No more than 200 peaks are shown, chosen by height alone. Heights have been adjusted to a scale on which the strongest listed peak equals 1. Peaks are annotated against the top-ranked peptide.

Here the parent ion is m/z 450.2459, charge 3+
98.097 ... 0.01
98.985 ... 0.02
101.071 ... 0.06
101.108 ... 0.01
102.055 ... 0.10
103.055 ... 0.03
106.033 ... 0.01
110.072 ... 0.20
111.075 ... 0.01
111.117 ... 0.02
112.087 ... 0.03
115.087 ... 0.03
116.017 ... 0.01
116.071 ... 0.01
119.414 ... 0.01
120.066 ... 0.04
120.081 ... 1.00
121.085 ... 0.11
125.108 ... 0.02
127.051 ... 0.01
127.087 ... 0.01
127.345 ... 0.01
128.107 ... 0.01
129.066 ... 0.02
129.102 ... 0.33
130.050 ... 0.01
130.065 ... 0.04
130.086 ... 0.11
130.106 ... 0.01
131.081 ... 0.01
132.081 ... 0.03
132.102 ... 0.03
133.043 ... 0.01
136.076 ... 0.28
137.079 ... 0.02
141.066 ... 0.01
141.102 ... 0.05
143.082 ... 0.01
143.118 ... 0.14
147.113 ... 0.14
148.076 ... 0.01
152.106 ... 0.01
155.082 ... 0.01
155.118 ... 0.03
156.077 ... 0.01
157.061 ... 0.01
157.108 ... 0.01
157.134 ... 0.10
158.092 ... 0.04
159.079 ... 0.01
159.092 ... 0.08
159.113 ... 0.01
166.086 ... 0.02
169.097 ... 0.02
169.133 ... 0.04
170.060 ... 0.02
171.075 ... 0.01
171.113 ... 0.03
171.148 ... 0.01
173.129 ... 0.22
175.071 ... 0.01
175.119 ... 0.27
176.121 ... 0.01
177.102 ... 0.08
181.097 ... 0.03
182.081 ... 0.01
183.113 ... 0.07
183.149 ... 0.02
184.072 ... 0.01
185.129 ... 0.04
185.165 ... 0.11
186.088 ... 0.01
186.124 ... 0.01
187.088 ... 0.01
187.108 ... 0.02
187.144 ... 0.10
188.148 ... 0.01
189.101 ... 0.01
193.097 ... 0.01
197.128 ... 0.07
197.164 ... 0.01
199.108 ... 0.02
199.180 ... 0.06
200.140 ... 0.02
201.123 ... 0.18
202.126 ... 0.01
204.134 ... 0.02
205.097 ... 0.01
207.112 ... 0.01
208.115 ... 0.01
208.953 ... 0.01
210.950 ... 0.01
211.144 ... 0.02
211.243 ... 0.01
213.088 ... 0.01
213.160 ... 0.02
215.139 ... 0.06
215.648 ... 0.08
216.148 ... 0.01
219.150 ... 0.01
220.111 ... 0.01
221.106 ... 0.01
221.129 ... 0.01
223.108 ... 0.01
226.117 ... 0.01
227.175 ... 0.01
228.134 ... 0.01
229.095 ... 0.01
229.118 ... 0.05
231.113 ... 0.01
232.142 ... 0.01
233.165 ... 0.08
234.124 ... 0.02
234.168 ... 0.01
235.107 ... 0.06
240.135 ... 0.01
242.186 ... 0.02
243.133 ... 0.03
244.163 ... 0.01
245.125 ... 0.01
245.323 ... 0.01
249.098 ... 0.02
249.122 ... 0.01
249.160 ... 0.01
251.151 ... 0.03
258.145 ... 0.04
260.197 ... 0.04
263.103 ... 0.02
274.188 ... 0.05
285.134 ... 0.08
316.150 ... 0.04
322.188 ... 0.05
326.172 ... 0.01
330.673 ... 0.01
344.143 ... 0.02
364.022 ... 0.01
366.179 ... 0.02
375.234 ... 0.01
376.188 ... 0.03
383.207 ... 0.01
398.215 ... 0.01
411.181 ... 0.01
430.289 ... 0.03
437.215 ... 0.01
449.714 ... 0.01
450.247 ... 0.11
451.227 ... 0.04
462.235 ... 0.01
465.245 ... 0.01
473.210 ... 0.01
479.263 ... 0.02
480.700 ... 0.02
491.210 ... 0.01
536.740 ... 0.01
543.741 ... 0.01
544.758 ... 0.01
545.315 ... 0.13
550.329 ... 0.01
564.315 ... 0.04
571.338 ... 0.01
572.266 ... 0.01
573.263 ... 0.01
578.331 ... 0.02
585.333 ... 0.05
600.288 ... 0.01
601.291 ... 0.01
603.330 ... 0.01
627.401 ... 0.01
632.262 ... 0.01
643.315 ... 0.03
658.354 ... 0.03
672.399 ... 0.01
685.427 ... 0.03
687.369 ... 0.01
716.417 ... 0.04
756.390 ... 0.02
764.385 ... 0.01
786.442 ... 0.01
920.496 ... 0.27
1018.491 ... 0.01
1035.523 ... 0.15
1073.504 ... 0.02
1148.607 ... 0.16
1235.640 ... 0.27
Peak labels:
* 112.087 = imm(R-NH3)
* 120.081 = imm(F)
* 121.085 = imm(F)+i
* 157.108 = y1-H2O
* 158.092 = y1-NH3
* 173.129 = a2
* 175.119 = y1
* 176.121 = y1+i
* 183.113 = b2-H2O
* 201.123 = b2
* 202.126 = b2+i
* 215.648 = y3(2+)
* 216.148 = y3(2+)+i
* 229.118 = internal LD
* 235.107 = internal DF-CO
* 263.103 = internal DF
* 316.150 = internal SLD
* 330.673 = y5(2+)
* 344.143 = internal LDD
* 376.188 = internal LDF
* 430.289 = y3
* 450.247 = precursor(3+)
* 545.315 = y4
* 643.315 = y5-NH3
* 920.496 = y7
* 1035.523 = y8
* 1148.607 = y9
* 1235.640 = y10
Assignment: LSLDFLDDVRR
ID confidence: 99%
Elemental formula: C59H97N17O19
Theoretical neutral mass: 1347.7147 Da
Share of listed intensity explained: 44%
Cleavages seen: 8 of 10
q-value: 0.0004
Protein's organism: Mus musculus
Neutral mass: 1347.716 Da
Residues the ladder does not order: F5-L6, V9-R10

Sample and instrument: Sample: Mus musculus. Sample conditions: strain: NOD; material: pancreatic islets. Proteins were digested with trypsin. Spectrometer: timsTOF. Charge deconvolution was applied to those fragments whose charge was readable.